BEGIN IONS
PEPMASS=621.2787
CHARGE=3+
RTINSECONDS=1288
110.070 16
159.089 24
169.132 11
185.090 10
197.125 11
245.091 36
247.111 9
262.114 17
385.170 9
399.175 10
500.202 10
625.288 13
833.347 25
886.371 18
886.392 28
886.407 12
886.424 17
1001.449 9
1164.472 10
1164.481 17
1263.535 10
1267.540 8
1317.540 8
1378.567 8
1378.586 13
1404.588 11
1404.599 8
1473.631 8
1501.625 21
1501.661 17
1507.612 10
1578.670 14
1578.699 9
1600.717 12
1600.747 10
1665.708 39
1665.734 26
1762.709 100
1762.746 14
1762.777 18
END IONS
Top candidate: no confident match
Neutral mass: 1860.814 Da

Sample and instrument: Sample: Homo sapiens. The sample: run type: fraction series; strain: IHW09023; material: HLA-homozygous B lymphoblastoid cells; medium: RPMI with 15% fetal bovine serum and sodium pyruvate; extract: HLA-DQ-bound peptides (SPVL3 antibody affinity eluate); fraction: RP-HPLC fraction 27. Was there a digestion step? No, the peptides were measured without protease treatment. Data were collected on TripleTOF 5600.